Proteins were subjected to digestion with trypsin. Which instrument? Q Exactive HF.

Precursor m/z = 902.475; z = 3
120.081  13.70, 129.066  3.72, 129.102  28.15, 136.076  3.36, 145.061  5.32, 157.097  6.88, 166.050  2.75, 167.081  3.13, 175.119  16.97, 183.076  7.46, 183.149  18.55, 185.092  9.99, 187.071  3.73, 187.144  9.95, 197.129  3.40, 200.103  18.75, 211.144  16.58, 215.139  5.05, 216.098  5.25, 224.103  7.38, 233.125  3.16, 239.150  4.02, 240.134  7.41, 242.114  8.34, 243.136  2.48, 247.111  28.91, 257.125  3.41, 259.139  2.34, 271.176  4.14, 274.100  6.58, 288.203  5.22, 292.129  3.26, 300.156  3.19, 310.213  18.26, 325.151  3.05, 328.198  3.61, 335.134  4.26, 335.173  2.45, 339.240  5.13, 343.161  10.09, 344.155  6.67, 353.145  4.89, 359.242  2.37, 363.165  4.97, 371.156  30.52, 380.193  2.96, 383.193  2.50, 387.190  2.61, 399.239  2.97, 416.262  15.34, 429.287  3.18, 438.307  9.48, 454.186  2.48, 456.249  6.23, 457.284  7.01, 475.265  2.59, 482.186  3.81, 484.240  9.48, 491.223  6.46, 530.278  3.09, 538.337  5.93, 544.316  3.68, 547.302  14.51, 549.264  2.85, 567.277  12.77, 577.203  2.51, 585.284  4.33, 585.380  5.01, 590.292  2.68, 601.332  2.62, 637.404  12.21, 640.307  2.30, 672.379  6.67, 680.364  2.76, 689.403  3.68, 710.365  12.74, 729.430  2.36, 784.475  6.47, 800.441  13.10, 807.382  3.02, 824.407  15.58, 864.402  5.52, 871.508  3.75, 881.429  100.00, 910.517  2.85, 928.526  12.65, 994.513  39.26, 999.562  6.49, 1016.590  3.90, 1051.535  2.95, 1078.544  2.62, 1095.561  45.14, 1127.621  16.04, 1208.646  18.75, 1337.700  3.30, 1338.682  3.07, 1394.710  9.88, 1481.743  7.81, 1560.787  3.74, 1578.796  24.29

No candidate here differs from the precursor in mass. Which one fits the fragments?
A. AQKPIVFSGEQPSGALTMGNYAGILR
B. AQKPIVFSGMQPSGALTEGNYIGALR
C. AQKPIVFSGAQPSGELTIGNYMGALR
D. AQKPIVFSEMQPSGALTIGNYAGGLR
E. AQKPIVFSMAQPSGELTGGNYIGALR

Option C.

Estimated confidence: 99%
Interpreted peaks:
  120.081 imm F
  129.066 internal-GA
  136.076 imm Y
  145.061 internal-SG
  157.097 internal-PS-CO
  167.081 internal-PS-H2O
  175.119 y1
  183.076 b2-NH3
  183.149 internal-PI-CO
  185.092 internal-PS
  187.071 internal-GE
  187.144 internal-LT-CO
  197.129 internal-LT-H2O
  200.103 b2
  211.144 internal-PI
  215.139 internal-LT
  216.098 internal-SGA
  224.103 internal-PSG-H2O
  242.114 internal-PSG
  243.136 internal-EL
  257.125 internal-GAQ
  271.176 y2-NH3
  288.203 y2
  292.129 internal-FSG
  300.156 internal-GEL
  310.213 internal-PIV
  328.198 b3
  335.134 internal-GNY
  339.240 internal-KPI
  344.155 internal-SGAQ
  359.242 y3
  363.165 internal-FSGA
  371.156 internal-PSGE
  387.190 internal-SGEL
  399.239 y4-NH3
  416.262 y4
  438.307 internal-KPIV
  456.249 b9-NH3++
  457.284 internal-PIVF
  484.240 internal-PSGEL
  530.278 y5-NH3
  538.337 b5
  544.316 internal-PIVFS
  547.302 y5
  585.284 internal-PSGELT
  601.332 internal-PIVFSG
  637.404 b6
  710.365 y6
  784.475 b7
  807.382 y7-NH3
  824.407 y7
  864.402 y8-NH3
  871.508 b8
  881.429 y8
  910.517 b9-H2O
  928.526 b9
  994.513 y9
  999.562 b10
  1078.544 y10-NH3
  1095.561 y10
  1127.621 b11
  1208.646 y11
  1337.700 y12
  1394.710 y13
  1481.743 y14
  1560.787 y15-H2O
  1578.796 y15